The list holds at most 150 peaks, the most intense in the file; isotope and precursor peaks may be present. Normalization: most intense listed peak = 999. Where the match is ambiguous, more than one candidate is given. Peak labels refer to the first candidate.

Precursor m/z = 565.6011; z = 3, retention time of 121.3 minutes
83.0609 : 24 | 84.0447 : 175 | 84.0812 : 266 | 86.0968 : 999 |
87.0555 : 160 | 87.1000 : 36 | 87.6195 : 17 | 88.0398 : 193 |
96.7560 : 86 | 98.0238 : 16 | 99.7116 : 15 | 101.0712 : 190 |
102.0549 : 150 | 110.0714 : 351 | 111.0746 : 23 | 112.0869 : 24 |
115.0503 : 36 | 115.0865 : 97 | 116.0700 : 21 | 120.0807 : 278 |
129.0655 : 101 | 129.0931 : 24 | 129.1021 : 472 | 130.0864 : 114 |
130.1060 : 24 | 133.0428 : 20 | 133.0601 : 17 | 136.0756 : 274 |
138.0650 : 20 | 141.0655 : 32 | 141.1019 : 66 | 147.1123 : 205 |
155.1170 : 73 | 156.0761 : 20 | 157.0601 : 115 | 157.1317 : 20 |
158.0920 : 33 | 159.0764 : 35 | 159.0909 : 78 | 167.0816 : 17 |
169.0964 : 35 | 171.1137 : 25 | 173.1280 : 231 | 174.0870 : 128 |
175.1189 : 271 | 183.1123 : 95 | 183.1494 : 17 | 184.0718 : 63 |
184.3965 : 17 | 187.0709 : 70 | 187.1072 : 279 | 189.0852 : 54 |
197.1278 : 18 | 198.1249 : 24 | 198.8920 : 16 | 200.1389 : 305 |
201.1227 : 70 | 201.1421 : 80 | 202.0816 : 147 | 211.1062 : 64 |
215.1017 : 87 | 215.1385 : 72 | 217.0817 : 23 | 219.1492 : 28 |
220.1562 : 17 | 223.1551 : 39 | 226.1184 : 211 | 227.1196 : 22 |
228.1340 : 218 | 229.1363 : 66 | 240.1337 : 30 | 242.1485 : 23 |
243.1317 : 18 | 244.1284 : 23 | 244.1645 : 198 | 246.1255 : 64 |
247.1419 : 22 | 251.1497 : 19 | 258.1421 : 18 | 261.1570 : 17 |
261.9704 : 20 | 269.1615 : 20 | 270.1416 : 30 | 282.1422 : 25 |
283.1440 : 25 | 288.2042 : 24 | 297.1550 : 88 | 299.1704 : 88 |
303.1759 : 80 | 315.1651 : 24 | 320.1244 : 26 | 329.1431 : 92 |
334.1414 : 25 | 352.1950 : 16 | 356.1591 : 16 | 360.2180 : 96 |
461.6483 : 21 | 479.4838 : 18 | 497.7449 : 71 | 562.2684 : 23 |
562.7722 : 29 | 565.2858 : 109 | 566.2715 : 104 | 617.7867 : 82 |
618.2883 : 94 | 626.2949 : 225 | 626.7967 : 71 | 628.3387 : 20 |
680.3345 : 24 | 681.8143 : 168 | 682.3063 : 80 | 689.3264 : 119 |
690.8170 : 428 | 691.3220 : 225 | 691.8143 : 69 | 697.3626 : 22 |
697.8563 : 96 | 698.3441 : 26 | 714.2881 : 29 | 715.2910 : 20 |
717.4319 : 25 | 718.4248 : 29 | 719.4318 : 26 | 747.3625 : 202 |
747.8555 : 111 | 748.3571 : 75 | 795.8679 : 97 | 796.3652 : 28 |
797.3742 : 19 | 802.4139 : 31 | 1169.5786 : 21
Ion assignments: immonium L/I at 86.0968, y11^2 at 690.8170, immonium F at 120.0807, y1 at 175.1189, y11^2 13C at 691.3220, y10^2 at 626.2949, y12^2 at 747.3625, immonium D at 88.0398, immonium Q at 101.0712, immonium E-H2O at 84.0447, y11-H2O^2 at 681.8143, a1 at 87.0555, immonium E at 102.0549, b2 at 202.0816, a2 at 174.0870, y6^2 at 360.2180, y10-NH3^2 13C at 618.2883, b3-H2O at 297.1550, y10-NH3^2 at 617.7867, y11-NH3^2 at 682.3063, y10^2 13C at 626.7967, y8^2 at 497.7449, b2-H2O at 184.0718, immonium L/I 13C at 87.1000, y1-NH3 at 158.0920, y9^2 13C at 562.7722, immonium R-NH3 at 112.0869, b3 at 315.1651, y2 at 288.2042, int. GAL at 242.1485, y9^2 at 562.2684, immonium C(cam) at 133.0428
ID: NSIEQEC(cam)DRFGALR
Reliability: firm, 99%
Formula: C69H111N23O25S
Precursor mass error: -1.6 ppm
Share of listed intensity explained: 41%
Backbone bonds with an ion: 8 of 13
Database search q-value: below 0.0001
Protein match: RNA-binding protein 15B (TRIADDRAFT_56787, B3RWL0)
Observed mass: 1693.781 Da
Residues the ladder does not order: N1-S2, C7-D8, R9-A12

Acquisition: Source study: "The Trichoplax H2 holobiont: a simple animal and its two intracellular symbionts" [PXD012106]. The sample is from Trichoplax sp. H2. The sample: material: whole animals. The proteins had been digested by trypsin. The instrument was Q Exactive, and the fragmentation method was HCD.